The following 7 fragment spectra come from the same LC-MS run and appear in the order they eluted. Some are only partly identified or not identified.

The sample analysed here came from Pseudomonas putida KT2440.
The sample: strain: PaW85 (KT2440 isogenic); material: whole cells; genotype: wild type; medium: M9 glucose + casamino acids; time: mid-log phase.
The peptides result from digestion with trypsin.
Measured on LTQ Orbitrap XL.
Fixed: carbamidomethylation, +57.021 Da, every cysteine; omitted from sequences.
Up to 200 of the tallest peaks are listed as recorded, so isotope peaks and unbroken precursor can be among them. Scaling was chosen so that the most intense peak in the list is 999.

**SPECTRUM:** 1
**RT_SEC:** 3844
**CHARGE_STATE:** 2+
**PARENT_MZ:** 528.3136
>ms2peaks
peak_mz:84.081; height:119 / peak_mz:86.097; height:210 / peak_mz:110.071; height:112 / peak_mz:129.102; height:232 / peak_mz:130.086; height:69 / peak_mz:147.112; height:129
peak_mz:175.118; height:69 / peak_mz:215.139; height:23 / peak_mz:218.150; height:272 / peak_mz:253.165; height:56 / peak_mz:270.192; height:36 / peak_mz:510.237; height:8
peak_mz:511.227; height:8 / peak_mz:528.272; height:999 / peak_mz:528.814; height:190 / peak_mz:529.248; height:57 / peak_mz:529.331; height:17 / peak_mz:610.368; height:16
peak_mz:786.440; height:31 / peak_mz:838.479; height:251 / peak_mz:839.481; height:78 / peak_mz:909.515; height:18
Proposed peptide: LRPGSVLDAK - very likely
Modifications: none
Measured neutral mass: 1054.613 Da
What each peak is: 218.150 (y2) | 838.479 (b8) | 129.102 (y1-H2O) | 86.097 (imm(L/I)) | 147.112 (y1) | 84.081 (imm(K-NH3)) | 839.481 (b8 M+1) | 130.086 (y1-NH3) | 253.165 (b2-NH3) | 270.192 (b2) | 786.440 (y8) | 909.515 (b9) | 610.368 (b6)

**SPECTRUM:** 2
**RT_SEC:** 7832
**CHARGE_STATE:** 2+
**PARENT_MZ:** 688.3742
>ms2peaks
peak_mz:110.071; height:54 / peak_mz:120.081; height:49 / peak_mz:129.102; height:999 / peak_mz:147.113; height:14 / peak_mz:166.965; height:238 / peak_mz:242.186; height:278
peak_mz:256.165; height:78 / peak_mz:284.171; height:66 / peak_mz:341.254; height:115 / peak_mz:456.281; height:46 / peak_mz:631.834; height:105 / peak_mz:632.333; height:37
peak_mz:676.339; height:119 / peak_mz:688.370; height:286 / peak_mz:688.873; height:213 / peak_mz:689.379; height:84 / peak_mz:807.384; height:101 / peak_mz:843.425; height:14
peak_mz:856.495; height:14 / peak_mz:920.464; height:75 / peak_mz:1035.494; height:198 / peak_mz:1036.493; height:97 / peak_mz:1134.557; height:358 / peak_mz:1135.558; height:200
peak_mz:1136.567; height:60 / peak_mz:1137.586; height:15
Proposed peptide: LKVDLMSFSAHK - near certain
Modifications: none
Measured neutral mass: 1374.734 Da
What each peak is: 129.102 (y1-H2O) | 1134.557 (y10) | 688.370 (parent 2+) | 242.186 (b2) | 688.873 (parent 2+ M+1) | 1135.558 (y10 M+1) | 1035.494 (y9) | 676.339 (y6) | 341.254 (b3) | 631.834 (y11 2+) | 807.384 (y7) | 1036.493 (y9 M+1) | 689.379 (parent 2+ M+2) | 920.464 (y8) | 284.171 (y2) | 1136.567 (y10 M+2) | 110.071 (imm(H)) | 120.081 (imm(F)) | 456.281 (b4) | 632.333 (y11 2+ M+1) | 147.113 (y1)

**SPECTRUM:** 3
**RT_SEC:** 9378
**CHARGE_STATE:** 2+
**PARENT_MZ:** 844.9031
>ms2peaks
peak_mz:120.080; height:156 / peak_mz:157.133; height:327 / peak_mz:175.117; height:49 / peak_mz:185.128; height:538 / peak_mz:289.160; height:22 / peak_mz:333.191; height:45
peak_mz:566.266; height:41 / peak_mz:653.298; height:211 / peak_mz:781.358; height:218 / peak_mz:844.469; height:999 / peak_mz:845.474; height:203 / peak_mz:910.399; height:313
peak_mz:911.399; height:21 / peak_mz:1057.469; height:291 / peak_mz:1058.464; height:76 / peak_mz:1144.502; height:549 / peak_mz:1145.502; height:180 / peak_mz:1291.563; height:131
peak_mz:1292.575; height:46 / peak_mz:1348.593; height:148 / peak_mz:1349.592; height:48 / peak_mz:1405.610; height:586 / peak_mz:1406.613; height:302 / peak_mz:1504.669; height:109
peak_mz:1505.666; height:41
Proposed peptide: ALVGGFSFEQSNYNR - near certain
Modifications: none
Measured neutral mass: 1687.792 Da
What each peak is: 1405.610 (y12) | 1144.502 (y9) | 185.128 (b2) | 157.133 (a2) | 910.399 (y7) | 1406.613 (y12 M+1) | 1057.469 (y8) | 781.358 (y6) | 653.298 (y5) | 1145.502 (y9 M+1) | 120.080 (imm(F)) | 1348.593 (y11) | 1291.563 (y10) | 1504.669 (y13) | 1058.464 (y8 M+1) | 175.117 (y1) | 1349.592 (y11 M+1) | 1292.575 (y10 M+1) | 1505.666 (y13 M+1) | 566.266 (y4) | 289.160 (y2) | 911.399 (y7 M+1)

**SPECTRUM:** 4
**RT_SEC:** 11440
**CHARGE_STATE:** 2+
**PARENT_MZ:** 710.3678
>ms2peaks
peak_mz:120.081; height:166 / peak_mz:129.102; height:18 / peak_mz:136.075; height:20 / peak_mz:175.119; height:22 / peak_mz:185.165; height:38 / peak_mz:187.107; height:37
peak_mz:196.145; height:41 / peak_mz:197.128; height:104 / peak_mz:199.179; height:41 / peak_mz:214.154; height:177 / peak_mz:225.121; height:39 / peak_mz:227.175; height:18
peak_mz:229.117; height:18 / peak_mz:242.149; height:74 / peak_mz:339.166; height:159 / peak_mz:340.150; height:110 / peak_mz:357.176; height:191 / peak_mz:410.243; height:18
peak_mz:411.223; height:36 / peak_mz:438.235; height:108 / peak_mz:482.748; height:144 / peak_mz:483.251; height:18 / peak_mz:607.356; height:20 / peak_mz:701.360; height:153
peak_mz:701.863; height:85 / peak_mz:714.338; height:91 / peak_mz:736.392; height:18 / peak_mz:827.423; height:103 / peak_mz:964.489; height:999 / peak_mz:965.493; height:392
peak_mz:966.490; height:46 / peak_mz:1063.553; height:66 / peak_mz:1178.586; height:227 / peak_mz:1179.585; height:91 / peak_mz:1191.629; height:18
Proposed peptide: QLDVPMEYVLGR - near certain
Modifications: none
Measured neutral mass: 1418.721 Da
What each peak is: 964.489 (y8) | 965.493 (y8 M+1) | 1178.586 (y10) | 357.176 (b3) | 214.154 (a2) | 339.166 (b3-H2O) | 701.360 (parent-H2O 2+) | 482.748 (y8 2+) | 340.150 (b3-NH3) | 438.235 (b4-H2O) | 197.128 (internal VP) | 1179.585 (y10 M+1) | 701.863 (parent-H2O 2+ M+1) | 242.149 (b2) | 1063.553 (y9) | 966.490 (y8 M+2) | 225.121 (b2-NH3) | 175.119 (y1) | 136.075 (imm(Y)) | 607.356 (y5) | 736.392 (y6) | 229.117 (internal LD) | 483.251 (y8 2+ M+1)

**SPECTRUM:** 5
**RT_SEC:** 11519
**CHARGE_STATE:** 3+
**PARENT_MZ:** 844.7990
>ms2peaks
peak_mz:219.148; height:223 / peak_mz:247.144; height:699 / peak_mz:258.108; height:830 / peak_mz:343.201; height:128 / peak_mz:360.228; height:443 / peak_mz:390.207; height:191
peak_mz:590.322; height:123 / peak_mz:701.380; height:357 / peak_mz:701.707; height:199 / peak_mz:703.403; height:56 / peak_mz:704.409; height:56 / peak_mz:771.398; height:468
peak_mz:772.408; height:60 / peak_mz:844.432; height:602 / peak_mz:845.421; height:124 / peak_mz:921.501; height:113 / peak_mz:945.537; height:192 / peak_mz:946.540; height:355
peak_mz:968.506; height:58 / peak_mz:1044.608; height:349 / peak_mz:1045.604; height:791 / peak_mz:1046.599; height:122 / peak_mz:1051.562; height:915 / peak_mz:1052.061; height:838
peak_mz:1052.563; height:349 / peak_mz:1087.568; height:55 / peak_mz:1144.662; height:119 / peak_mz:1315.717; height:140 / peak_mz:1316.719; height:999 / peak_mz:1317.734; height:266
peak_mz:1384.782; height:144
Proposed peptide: VFLAPYSANGKPLHVQGFLGAFAK - toss-up
Measured neutral mass: 2531.375 Da
What each peak is: 1051.562 (y20 2+) | 1052.061 (y20 2+ M+1) | 247.144 (b2) | 360.228 (b3) | 1052.563 (y20 2+ M+2) | 219.148 (a2) | 1384.782 (y13) | 921.501 (y18 2+)

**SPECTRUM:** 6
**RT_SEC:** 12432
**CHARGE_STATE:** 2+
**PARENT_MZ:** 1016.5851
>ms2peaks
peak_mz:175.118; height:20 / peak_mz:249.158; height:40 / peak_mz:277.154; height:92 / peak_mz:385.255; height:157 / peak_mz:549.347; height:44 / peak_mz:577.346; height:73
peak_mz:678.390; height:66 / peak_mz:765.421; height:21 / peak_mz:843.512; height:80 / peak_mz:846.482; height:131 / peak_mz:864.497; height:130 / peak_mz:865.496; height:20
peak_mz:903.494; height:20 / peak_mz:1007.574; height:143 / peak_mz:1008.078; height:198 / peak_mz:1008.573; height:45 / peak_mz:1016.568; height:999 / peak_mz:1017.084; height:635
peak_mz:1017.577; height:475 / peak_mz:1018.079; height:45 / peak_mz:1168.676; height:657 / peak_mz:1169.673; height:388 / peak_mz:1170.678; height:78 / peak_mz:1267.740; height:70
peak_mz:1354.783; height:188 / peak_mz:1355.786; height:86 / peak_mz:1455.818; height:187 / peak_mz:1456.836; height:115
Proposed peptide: LLVGGHTSVPLDLTMIPLR - very likely
Modifications: none
Measured neutral mass: 2031.156 Da
What each peak is: 1168.676 (y10) | 1169.673 (y10 M+1) | 1008.078 (parent-NH3 2+) | 1354.783 (y12) | 1455.818 (y13) | 385.255 (y3) | 1007.574 (parent-H2O 2+) | 846.482 (b9-H2O) | 864.497 (b9) | 1355.786 (y12 M+1) | 843.512 (y7) | 1170.678 (y10 M+2) | 577.346 (b6) | 1267.740 (y11) | 678.390 (b7) | 1008.573 (parent-NH3 2+ M+1) | 549.347 (a6) | 765.421 (b8) | 175.118 (y1) | 865.496 (b9 M+1) | 903.494 (y17 2+)

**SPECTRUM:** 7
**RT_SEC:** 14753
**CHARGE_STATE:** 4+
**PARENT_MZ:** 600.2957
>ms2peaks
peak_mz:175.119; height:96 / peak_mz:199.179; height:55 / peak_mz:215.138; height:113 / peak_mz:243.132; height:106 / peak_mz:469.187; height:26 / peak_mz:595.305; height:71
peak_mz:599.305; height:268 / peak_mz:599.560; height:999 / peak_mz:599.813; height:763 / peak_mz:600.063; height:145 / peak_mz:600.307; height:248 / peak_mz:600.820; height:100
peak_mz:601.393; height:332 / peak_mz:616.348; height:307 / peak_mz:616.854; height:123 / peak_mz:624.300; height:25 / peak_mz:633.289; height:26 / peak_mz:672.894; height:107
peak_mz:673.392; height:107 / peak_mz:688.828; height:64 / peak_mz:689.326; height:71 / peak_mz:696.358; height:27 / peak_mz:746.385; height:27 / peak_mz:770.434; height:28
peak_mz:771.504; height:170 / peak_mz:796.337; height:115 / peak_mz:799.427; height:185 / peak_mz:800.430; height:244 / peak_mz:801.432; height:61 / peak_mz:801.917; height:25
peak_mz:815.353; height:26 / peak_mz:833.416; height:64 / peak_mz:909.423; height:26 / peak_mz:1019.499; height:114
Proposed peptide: YKEDPYLIEEVWHYIDSAK - very likely
Modifications: none
Measured neutral mass: 2397.154 Da
What each peak is: 796.337 (b6) | 1019.499 (y8) | 689.326 (y11 2+ M+1) | 688.828 (y11 2+) | 833.416 (y7) | 696.358 (y6) | 909.423 (b7) | 633.289 (b5) | 624.300 (y10 2+) | 801.917 (y13 2+)